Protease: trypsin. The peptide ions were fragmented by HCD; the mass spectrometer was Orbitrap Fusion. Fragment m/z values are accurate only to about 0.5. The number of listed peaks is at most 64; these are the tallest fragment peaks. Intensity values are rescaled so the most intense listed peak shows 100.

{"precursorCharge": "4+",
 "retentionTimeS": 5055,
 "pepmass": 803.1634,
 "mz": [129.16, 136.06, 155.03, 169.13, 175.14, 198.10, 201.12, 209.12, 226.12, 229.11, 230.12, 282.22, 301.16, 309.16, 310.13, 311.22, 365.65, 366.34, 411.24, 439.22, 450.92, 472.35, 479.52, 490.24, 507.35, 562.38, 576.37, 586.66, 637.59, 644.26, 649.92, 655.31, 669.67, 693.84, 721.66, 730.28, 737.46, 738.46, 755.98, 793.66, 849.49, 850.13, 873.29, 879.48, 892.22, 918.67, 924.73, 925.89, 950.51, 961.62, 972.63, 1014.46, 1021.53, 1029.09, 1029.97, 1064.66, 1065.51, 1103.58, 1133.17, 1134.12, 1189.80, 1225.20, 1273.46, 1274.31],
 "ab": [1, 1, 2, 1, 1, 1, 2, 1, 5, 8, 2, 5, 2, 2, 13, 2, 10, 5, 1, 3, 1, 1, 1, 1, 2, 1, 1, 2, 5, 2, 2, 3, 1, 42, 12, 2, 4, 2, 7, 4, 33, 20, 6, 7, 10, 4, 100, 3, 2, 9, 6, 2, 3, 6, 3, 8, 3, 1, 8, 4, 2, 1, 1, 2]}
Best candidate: (pyro)-QVVEPGAPALHAIADHFGANMIAADGTLQRR [confident, 99%]
Formula: C140H221N43O42S | Explained intensity: 60% | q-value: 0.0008 | Order not shown by the fragments: Q1-V3, P8-A9, A14-D15, H16-F17, G18-D25, G26-R31
Fragment assignments: 282.22 a3, 310.13 b3, 365.65 y6²⁺, 439.22 b4, 655.31 y5-H2O, 730.28 y6, 737.46 y14²⁺, 755.98 y21³⁺, 793.66 y22³⁺, 849.49 y24³⁺, 873.29 y25³⁺, 879.48 y16²⁺, 892.22 y26³⁺, 924.73 y27³⁺, 961.62 y28-H2O³⁺, 972.63 y18²⁺, 1029.09 y19²⁺, 1064.66 y20²⁺, 1133.17 y21²⁺, 1189.80 y22²⁺